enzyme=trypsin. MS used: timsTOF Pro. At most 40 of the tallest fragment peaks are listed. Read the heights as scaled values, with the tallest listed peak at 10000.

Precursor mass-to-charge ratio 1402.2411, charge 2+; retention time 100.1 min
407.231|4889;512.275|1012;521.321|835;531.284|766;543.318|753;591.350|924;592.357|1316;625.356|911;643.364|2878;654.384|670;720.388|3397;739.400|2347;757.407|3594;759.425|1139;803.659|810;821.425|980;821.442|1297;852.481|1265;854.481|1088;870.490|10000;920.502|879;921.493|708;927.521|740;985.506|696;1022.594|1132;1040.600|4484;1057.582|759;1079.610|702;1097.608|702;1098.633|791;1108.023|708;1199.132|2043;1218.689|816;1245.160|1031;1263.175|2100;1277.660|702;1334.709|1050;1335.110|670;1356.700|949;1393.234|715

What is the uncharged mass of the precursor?
2802.468 Da, where the mass equals 2 times (m/z − 1.00728).

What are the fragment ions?
  407.231 y3 +KPY
  591.350 y5 +AL
  720.388 y6 +E
  821.442 y7 +T
  920.502 y8 +V
  1277.660 y11 +PLM[Oxidation]
  1334.709 y12 +G
  643.364 b6
  757.407 b7 +N
  870.490 b8 +I
  927.521 b9 +G
  1040.600 b10 +I
  1097.608 b11 +G
  1356.700 b14 +GSD
  1263.175 b25 2+
  512.275 b5-H2O
  625.356 b6-H2O
  739.400 b7-H2O
  852.481 b8-H2O
  1022.594 b10-H2O
  1079.610 b11-H2O
  1393.234 parent-H2O 2+

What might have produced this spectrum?
1. TITDVINIGIGGSDLGPLM[Oxidation]VTEALKPY (prob. 0.90)
2. TITDVINIGIGGSDLGP[Oxidation]LMVTEALKPY (prob. 0.05)
Positional isomers that this scan does not fully resolve.

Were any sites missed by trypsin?
No missed sites.

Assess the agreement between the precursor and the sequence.
m/z (calc) = 1402.2435; error = -1.7 ppm.